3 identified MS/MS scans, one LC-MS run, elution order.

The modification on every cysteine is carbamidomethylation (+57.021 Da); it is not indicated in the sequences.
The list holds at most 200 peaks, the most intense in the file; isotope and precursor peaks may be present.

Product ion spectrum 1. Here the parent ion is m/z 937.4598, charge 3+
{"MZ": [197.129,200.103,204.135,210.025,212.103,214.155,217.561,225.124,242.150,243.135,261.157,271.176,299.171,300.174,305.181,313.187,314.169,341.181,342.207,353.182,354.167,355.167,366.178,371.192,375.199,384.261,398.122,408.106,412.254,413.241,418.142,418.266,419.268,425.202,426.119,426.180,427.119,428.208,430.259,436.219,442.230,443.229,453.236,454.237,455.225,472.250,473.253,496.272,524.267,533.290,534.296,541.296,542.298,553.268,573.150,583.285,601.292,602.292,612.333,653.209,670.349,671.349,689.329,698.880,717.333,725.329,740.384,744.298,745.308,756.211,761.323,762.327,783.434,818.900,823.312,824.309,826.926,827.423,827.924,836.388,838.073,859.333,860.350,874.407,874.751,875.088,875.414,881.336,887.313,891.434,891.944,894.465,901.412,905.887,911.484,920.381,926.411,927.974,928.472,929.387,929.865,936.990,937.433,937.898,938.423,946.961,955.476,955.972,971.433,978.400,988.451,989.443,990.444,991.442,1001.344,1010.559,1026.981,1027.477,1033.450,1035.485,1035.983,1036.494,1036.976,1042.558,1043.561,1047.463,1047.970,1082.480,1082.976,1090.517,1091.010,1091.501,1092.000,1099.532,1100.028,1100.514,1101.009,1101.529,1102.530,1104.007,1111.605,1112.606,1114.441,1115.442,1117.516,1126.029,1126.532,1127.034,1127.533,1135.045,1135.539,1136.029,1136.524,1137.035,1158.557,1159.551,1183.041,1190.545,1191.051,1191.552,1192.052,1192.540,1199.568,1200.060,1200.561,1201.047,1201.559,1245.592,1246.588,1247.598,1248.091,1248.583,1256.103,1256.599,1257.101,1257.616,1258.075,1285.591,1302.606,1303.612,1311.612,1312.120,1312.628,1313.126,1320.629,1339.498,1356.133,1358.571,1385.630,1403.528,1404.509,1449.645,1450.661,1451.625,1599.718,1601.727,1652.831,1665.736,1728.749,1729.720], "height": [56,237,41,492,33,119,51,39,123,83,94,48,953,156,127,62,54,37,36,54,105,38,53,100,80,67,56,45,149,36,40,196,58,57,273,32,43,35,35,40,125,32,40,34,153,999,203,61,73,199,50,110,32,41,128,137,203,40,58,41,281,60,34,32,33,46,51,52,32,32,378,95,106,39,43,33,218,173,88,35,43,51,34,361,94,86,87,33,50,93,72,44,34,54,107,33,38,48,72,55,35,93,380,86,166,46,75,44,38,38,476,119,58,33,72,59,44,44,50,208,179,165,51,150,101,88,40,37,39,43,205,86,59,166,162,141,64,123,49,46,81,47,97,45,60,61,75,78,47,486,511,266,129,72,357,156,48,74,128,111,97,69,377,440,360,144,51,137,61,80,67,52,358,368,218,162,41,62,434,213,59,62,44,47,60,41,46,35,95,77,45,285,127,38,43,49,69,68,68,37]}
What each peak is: y(2) 204.135, y(3) 305.181, y(4) 418.266, y(5) 533.290, y(6) 670.349, y(7) 783.434, y(8) 911.484, y(9) 1010.559, y(10) 1111.605, y(12)^2 698.880, y(22)^2 1320.629, y(23)^2 1356.133, b(3) 299.171, b(4) 412.254, b(5) 541.296, b(6) 612.333, b(7) 740.384, y(8)-NH3 894.465, y(14)-NH3^2 818.900, y(16)-H2O^2 946.961, y(17)-H2O^2 1026.981, y(18)-H2O^2 1091.010, y(20)-H2O^2 1191.051, y(21)-H2O^2 1247.598, y(22)-H2O^2 1311.612, b(5)-NH3 524.267, a(3) 271.176, a(4) 384.261, AQL internal 313.187, LEA internal 314.169, QLE-H2O internal 353.182, IHD internal 366.178, QLE internal 371.192, AQLE internal 442.230, b(3) 13C 300.174, y(4) 13C 419.268, y(5) 13C 534.296, b(5) 13C 542.298, y(6) 13C 671.349, y(17)-H2O^2 13C 1027.477, y(10) 13C 1112.606, y(20)-H2O^2 13C 1191.552, y(20)-H2O^2 13C2 1192.052, y(21)-H2O^2 13C 1248.091, y(21)-H2O^2 13C2 1248.583, y(22)-H2O^2 13C 1312.120, y(22)-H2O^2 13C2 1312.628, y(22)-H2O^2 13C3 1313.126
Best hit: VAQLEAQCQEPCK(+42.01)DTVQIHDITGK
Confidence: very likely, 85%

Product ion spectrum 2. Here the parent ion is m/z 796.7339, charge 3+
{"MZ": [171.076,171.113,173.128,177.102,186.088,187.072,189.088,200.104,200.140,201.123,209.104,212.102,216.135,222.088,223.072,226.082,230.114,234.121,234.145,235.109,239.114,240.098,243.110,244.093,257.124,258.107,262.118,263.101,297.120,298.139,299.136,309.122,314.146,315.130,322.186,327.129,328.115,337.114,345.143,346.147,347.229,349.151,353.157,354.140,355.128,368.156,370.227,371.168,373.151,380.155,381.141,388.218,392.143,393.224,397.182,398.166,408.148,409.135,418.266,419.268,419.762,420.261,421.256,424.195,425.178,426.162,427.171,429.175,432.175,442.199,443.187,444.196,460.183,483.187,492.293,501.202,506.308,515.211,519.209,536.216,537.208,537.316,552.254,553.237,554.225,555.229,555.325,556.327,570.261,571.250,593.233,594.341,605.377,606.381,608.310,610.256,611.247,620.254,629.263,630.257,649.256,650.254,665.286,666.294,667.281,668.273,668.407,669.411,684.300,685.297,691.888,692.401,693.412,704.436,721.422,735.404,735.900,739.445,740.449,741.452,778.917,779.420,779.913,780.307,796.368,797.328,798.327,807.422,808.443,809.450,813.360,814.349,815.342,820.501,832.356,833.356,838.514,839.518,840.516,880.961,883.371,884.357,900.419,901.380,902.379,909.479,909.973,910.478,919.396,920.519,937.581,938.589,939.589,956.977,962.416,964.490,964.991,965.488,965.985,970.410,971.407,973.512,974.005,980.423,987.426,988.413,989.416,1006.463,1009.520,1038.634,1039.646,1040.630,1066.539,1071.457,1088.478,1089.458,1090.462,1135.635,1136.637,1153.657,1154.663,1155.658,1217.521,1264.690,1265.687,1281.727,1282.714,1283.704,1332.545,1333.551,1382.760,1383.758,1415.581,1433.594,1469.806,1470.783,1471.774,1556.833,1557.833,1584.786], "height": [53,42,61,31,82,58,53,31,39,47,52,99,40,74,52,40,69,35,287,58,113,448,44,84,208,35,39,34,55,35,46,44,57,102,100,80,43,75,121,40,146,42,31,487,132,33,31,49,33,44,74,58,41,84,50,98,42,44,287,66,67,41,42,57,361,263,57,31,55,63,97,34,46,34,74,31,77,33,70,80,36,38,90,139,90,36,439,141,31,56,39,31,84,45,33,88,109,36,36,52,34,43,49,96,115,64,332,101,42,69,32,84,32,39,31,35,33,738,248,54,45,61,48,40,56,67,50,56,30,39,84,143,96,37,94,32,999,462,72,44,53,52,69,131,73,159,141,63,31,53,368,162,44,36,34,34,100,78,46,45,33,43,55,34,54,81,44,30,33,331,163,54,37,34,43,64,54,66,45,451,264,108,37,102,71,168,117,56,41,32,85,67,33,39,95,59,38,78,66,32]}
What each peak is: y(2) 234.145, y(3) 347.229, y(4) 418.266, y(5) 555.325, y(6) 668.407, y(7) 739.445, y(7)^2 370.227, y(8) 838.514, y(8)^2 419.762, y(9) 937.581, y(10) 1038.634, y(11) 1153.657, y(12) 1281.727, y(13) 1382.760, y(13)^2 691.888, y(14) 1469.806, y(14)^2 735.404, y(15) 1556.833, y(15)^2 778.917, y(17)^2 880.961, y(18)^2 909.479, y(19)^2 973.512, y(21)^2 1066.539, b(2) 257.124, b(4) 443.187, b(5) 571.250, b(7) 685.297, b(8) 832.356, b(9) 919.396, y(2)-H2O 216.135, y(4)-NH3^2 201.123, y(5)-H2O 537.316, y(8)-H2O 820.501, y(11)-H2O 1135.635, y(12)-NH3 1264.690, y(19)-H2O^2 964.490, y(19)-NH3^2 964.991, b(2)-H2O 239.114, b(2)-NH3 240.098, b(3)-H2O 354.140, b(3)-NH3 355.128, b(4)-H2O 425.178, b(4)-NH3 426.162, b(5)-H2O 553.237, b(5)-NH3 554.225, b(6)-H2O 610.256, b(6)-NH3 611.247, b(7)-H2O 667.281, b(8)-H2O 814.349, b(9)-H2O 901.380, b(10)-H2O 988.413, b(11)-H2O 1089.458, b(12)-H2O 1217.521, b(13)-H2O 1332.545, b(14)-H2O 1433.594, ST-H2O internal 171.076, VA internal 171.113, QG internal 186.088, N(+0.98)A internal 187.072, ST internal 189.088, AQ internal 200.104, HA internal 209.104, TQ-H2O internal 212.102, TQ internal 230.114, FS internal 235.109, QGG internal 243.110, QN(+0.98) internal 244.093, GGF internal 262.118, AQGG internal 314.146, QN(+0.98)A internal 315.130, ALH internal 322.186, TQD-H2O internal 327.129, TQD internal 345.143, GGFS internal 349.151, ALHA internal 393.224, VALH internal 421.256, STQD internal 432.175, TQD internal 13C 346.147, y(4) 13C 419.268, y(8)^2 13C 420.261, b(5)-NH3 13C 555.229, y(5) 13C 556.327, y(6) 13C 669.411, y(14)^2 13C 735.900, y(7) 13C 740.449, y(7) 13C2 741.452, y(15)^2 13C 779.420, b(8) 13C 833.356, y(8) 13C 839.518, y(8) 13C2 840.516, b(9)-H2O 13C 902.379, y(18)^2 13C 909.973, y(18)^2 13C2 910.478, y(9) 13C 938.589, y(9) 13C2 939.589, y(19)-NH3^2 13C 965.488, y(19)-NH3^2 13C2 965.985, y(19)^2 13C 974.005, b(10)-H2O 13C 989.416, y(10) 13C 1039.646, b(11)-H2O 13C 1090.462, y(11)-H2O 13C 1136.637, y(11) 13C 1154.663, y(11) 13C2 1155.658, y(12)-NH3 13C 1265.687, b(13)-H2O 13C 1333.551, y(13) 13C 1383.758, y(15) 13C 1557.833
Best hit: QQN(+0.98)AQGGFSSTQDTVVALHALSK
Confidence: very likely, 90%
Not ruled out: QQNAQGGFSSTQDTVVALHALSK as its M+1 isotope, long shot, 5%

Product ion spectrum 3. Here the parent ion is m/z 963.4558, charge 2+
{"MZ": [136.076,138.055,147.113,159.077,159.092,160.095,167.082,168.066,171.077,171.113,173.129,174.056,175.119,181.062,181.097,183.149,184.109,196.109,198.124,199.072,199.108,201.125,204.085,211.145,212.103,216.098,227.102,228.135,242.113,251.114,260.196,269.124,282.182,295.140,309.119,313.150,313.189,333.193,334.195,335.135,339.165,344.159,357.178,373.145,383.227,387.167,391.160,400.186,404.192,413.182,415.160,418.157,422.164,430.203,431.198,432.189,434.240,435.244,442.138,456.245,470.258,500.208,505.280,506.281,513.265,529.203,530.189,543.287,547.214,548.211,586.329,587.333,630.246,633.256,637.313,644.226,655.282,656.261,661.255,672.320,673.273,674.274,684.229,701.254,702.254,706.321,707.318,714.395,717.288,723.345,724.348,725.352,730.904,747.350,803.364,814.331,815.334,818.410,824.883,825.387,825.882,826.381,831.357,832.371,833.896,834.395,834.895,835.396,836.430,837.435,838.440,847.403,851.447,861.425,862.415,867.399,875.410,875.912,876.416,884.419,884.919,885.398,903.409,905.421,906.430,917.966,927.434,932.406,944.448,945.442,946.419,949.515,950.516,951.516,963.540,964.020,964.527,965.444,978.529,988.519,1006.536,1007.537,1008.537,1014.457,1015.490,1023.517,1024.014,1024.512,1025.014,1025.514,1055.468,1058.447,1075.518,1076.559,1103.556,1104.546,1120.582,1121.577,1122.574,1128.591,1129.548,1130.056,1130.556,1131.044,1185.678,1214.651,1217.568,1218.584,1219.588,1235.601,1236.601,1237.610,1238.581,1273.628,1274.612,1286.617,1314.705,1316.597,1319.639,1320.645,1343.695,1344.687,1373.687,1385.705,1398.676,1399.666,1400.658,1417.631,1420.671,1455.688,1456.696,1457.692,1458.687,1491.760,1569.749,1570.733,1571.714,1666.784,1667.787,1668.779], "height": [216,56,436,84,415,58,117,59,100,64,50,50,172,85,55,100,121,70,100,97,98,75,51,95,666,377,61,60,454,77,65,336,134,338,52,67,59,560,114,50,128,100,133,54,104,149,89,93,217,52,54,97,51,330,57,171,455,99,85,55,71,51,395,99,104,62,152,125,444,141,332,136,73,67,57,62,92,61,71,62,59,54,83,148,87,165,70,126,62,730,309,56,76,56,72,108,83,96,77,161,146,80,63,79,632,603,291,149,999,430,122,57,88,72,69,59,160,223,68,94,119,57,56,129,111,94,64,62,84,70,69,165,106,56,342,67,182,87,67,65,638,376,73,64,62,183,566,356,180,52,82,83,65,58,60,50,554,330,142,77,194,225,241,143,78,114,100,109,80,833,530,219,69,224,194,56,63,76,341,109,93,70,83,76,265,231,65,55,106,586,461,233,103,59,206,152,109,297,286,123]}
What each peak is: y(1) 147.113, y(2) 333.193, y(3) 434.240, y(4) 505.280, y(5) 723.345, y(6) 836.430, y(7) 949.515, y(8) 1006.536, y(9) 1120.582, y(10) 1235.601, y(11) 1398.676, y(12) 1455.688, y(13) 1569.749, y(14) 1666.784, y(14)^2 833.896, y(15)^2 884.419, b(2) 159.077, b(4) 357.178, y(5)-NH3 706.321, y(6)-H2O 818.410, y(8)-H2O 988.519, y(9)-NH3 1103.556, y(10)-NH3 1218.584, y(14)-H2O^2 824.883, y(14)-NH3^2 825.387, y(15)-H2O^2 875.410, y(15)-NH3^2 875.912, b(3)-H2O 242.113, b(4)-H2O 339.165, GI internal 171.113, TP-H2O internal 181.097, PN-CO internal 184.109, TP internal 199.108, PN internal 212.103, PNG internal 269.124, TPN-H2O internal 295.140, TPN internal 313.150, NGY internal 335.135, W(+31.99)AT internal 391.160, PNGY internal 432.189, PNGYD internal 547.214, PNGYDN internal 661.255, immonium Y 136.076, immonium W 159.092, immonium W 13C 160.095, y(2) 13C 334.195, y(3) 13C 435.244, y(4) 13C 506.281, y(5)-NH3 13C 707.318, y(5) 13C 724.348, y(5) 13C2 725.352, y(14)-NH3^2 13C 825.882, y(14)-NH3^2 13C2 826.381, y(14)^2 13C 834.395, y(14)^2 13C2 834.895, y(14)^2 13C3 835.396, y(6) 13C 837.435, y(6) 13C2 838.440, y(15)-NH3^2 13C 876.416, y(15)^2 13C 884.919, y(7) 13C 950.516, y(7) 13C2 951.516, y(8) 13C 1007.537, y(8) 13C2 1008.537, y(9) 13C 1121.577, y(9) 13C2 1122.574, y(10)-NH3 13C 1219.588, y(10) 13C 1236.601, y(10) 13C2 1237.610, y(12) 13C 1456.696, y(12) 13C2 1457.692, y(12) 13C3 1458.687, y(14) 13C 1667.787, y(14) 13C2 1668.779
Best hit: ASTPNGYDNGIIW(+31.99)ATWK
Confidence: very likely, 90%

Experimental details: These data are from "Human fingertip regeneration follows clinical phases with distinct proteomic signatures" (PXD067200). Source species: Homo sapiens. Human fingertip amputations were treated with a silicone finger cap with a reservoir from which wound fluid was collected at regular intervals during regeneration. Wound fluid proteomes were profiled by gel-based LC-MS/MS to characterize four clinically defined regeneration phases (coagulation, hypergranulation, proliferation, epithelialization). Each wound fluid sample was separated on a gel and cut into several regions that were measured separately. Conditions of this sample: material: wound fluid; clinical group: fingertip amputation wound; treatment: silicone finger cap. The digestion used trypsin. Acquisition instrument: Q Exactive HF.